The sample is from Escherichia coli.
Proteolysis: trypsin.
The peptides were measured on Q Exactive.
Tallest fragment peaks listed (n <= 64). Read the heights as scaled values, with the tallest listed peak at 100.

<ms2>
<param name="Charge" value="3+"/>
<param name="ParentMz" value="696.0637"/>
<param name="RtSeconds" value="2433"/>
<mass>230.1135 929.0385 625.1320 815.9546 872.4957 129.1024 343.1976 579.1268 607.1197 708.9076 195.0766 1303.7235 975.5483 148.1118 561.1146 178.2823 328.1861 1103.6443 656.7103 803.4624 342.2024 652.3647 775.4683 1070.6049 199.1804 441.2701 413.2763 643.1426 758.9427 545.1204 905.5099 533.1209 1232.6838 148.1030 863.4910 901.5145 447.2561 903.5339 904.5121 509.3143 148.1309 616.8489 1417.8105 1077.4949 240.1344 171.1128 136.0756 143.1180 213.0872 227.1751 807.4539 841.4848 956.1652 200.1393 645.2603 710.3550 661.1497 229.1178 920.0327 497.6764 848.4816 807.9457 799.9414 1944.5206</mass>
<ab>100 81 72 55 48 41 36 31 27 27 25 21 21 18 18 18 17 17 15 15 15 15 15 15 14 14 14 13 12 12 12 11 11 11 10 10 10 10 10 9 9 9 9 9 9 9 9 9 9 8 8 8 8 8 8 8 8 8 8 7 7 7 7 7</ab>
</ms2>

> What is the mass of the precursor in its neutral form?
2085.169 Da, the result of (m/z minus 1.00728) times 3.

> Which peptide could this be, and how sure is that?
{"TQLIDVIAEKAELSKTQAK": "confident, 99%"}

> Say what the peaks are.
y1-H2O (129.1024); internal-LI-CO (199.1804); y2-H2O (200.1393); b2-NH3 (213.0872); internal-LI (227.1751); internal-ID (229.1178); b2 (230.1135); internal-IDV (328.1861); internal-LID (342.2024); b3 (343.1976); internal-LIDV (441.2701); y4 (447.2561); y11++ (616.8489); y12++ (652.3647); y13++ (708.9076); y7 (775.4683); y15++ (815.9546); y16-H2O++ (863.4910); y16++ (872.4957); y8 (904.5121); y17-H2O++ (920.0327); y17++ (929.0385); y9 (975.5483); y10 (1103.6443); y11 (1232.6838); y12 (1303.7235)